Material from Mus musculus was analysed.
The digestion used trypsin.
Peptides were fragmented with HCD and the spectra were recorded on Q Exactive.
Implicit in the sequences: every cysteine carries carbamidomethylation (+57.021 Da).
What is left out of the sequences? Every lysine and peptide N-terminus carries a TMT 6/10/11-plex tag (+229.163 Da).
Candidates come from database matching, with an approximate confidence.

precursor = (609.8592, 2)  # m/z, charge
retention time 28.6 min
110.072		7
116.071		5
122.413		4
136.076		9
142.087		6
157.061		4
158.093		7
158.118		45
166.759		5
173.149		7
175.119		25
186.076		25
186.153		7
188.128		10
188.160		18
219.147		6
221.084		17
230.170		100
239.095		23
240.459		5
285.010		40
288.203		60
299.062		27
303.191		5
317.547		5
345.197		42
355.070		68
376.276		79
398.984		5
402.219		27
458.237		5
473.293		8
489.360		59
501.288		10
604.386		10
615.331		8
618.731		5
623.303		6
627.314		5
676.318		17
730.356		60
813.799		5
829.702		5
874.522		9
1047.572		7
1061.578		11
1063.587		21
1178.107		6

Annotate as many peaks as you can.
376.28 y1 +K, 489.36 y2 +I, 604.39 y3 +D, 874.52 y6 +GVN, 345.20 b1 +N[Deamidated], 402.22 b2 +G, 501.29 b3 +V, 615.33 b4 +N, 730.36 b5 +D, 473.29 a3, 230.17 whole tag

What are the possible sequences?
N[Deamidated]GVNDIK (secure)

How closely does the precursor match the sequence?
theoretical_mz=609.8584; error=+1.4 ppm.

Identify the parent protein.
cAMP-dependent protein kinase catalytic subunit alpha (Prkaca, P05132), residues 287 to 293.